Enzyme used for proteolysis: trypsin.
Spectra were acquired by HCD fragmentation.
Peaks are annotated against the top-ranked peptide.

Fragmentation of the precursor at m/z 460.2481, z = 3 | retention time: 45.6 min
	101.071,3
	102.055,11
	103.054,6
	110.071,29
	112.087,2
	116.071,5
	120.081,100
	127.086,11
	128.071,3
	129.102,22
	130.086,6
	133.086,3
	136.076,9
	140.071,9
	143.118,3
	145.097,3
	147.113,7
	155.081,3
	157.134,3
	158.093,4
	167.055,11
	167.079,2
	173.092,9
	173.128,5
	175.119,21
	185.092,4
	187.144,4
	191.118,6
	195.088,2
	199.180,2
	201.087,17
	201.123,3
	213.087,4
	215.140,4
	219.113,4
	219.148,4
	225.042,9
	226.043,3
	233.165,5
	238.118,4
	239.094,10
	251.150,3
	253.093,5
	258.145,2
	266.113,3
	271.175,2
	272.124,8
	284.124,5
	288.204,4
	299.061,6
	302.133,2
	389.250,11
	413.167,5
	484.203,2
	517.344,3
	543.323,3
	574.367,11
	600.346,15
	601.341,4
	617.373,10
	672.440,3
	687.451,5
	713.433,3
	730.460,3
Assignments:
120.081  imm. F
175.119  y1
201.087  AE internal
600.346  y5-NH3
102.055  a1
389.250  y3
617.373  y5
173.092  TA internal
272.124  AEA internal
191.118  AF-CO internal
284.124  b3-H2O
413.167  b4-H2O
158.093  y1-NH3
288.204  y2
187.144  TI-CO internal
213.087  b2-H2O
219.113  AF internal
215.140  TI internal
730.460  y6
713.433  y6-NH3
155.081  TA-H2O internal
543.323  y4-NH3
145.097  TA-CO internal
484.203  b5-H2O
271.175  y2-NH3
112.087  imm. R-NH3
302.133  b3
Potential peptides:
1) ETAEAFLGK(+43.01)TIR: 0.90
Calculated monoisotopic mass: 1377.7252 Da; Intensity explained: 54%; Backbone bonds with an ion: 6 of 11; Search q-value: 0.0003; Neutral mass: 1377.722 Da; Stretches of unproven order: E1-A3, E4-F6, G8-K9